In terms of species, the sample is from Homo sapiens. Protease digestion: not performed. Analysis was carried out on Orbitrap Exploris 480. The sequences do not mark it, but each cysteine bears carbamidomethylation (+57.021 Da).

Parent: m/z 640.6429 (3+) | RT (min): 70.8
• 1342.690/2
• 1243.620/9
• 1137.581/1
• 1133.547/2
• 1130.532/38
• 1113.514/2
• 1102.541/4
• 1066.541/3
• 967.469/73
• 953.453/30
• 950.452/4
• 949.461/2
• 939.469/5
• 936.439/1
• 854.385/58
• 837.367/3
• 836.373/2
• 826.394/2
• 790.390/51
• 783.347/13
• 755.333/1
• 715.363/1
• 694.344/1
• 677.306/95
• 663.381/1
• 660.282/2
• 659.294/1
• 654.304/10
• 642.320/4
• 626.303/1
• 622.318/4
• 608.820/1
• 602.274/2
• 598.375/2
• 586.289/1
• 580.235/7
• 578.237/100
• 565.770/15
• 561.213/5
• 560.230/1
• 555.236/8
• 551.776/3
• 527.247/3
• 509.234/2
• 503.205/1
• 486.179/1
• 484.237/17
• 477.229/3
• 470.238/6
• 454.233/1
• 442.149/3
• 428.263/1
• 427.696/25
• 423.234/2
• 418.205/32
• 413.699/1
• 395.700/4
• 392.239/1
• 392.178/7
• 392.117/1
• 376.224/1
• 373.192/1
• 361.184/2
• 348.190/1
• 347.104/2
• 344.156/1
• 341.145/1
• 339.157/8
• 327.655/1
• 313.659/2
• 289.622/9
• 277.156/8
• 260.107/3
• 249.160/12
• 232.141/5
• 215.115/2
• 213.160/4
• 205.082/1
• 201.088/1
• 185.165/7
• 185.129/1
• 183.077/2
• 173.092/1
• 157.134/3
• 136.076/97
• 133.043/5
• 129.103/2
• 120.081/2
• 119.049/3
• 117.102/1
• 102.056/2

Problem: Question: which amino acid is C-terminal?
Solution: G = glycine.

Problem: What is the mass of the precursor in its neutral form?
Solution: 1918.907 Da; that is (m/z − 1.00728) times 3.

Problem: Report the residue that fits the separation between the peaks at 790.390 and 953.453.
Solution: The spacing comes out at 163.063. That corresponds to tyrosine (Y), residue mass 163.063.

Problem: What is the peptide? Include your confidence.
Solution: CGSHLVEALYLVCGERG
Confidence: 0.99

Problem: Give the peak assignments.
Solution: 102.056 immonium E; 133.043 a1; 136.076 immonium Y; 157.134 internal AL-CO; 173.092 internal EA-CO; 183.077 internal EA-H2O; 185.129 internal AL; 185.165 internal LV-CO; 201.088 internal EA; 213.160 internal LV; 215.115 y2-NH3; 232.141 y2; 249.160 internal LY-CO; 260.107 internal VC; 277.156 internal LY; 289.622 y5(2+); 327.655 b6(2+); 339.157 y6(2+); 344.156 y3-NH3; 347.104 internal CGE; 348.190 internal ALY; 361.184 y3; 373.192 internal LVC; 376.224 internal YLV; 392.178 b7(2+); 395.700 y7(2+); 418.205 y4; 427.696 b8(2+); 442.149 b4; 477.229 y8(2+); 484.237 b9(2+); 503.205 internal CGER; 555.236 b5; 560.230 y5-H2O; 561.213 y5-NH3; 565.770 b10(2+); 578.237 y5; 622.318 b11(2+); 654.304 b6; 659.294 y6-H2O; 660.282 y6-NH3; 677.306 y6; 783.347 b7; 790.390 y7; 826.394 a8; 836.373 b8-H2O; 854.385 b8; 939.469 a9; 949.461 b9-H2O; 953.453 y8; 967.469 b9; 1066.541 y9; 1102.541 a10; 1130.532 b10; 1137.581 y10; 1243.620 b11; 1342.690 b12

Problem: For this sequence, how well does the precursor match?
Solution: Against the calculated m/z of 640.6416, the error is +2.0 ppm.